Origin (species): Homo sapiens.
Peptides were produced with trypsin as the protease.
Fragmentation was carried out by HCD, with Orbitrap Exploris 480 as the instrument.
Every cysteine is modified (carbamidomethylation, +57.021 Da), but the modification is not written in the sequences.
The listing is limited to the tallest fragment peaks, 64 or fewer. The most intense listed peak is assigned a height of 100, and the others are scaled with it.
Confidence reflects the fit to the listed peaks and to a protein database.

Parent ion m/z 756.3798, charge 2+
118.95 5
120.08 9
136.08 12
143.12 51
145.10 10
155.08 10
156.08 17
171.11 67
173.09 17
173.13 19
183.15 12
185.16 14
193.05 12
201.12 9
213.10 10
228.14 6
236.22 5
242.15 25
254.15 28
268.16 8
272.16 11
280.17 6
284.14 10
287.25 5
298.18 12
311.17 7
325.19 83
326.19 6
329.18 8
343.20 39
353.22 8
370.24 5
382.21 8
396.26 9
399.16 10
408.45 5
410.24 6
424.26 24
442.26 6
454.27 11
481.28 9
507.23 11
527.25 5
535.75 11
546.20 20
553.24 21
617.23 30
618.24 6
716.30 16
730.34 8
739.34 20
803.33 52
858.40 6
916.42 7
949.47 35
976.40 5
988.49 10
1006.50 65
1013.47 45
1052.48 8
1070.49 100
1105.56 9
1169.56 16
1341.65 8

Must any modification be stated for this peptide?
Yes. What should be reported: oxidation on M12.

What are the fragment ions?
156.08 → y1 +H
213.10 → y2 +G
284.14 → y3 +A
399.16 → y4 +D
546.20 → y5 +M[+15.9949]
617.23 → y6 +A
716.30 → y7 +V
803.33 → y8 +S
916.42 → y9 +I
1013.47 → y10 +P
507.23 → y10^2
1070.49 → y11 +G
535.75 → y11^2
1169.56 → y12 +V
1341.65 → y14 +AT
171.11 → b2 +AV
242.15 → b3 +A
343.20 → b4 +T
442.26 → b5 +V
553.24 → y6-CH4SO
739.34 → y8-CH4SO
949.47 → y10-CH4SO
1006.50 → y11-CH4SO
1052.48 → y11-H2O
1105.56 → y12-CH4SO
325.19 → b4-H2O
424.26 → b5-H2O
481.28 → b6-H2O
143.12 → a2
145.10 → int(AT-CO)
155.08 → int(GP)
173.09 → int(AT)
173.13 → int(TV-CO)
201.12 → int(TV)
254.15 → int(VGP)
268.16 → int(GPI)
272.16 → int(VAT)
280.17 → int(PIS-H2O)
298.18 → int(PIS)
329.18 → int(ATVG)

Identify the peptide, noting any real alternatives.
{"AVATVGPISVAM[+15.9949]DAGH": "almost certain"}

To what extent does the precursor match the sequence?
The calculated m/z equals 756.3798; accordingly, the error equals 0.0 ppm.

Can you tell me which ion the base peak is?
m/z 1070.49 corresponds to y11, i.e. the last 11 residues (GPISVAMDAGH), charge 1+.

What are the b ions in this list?
b2, b3, b4 and b5.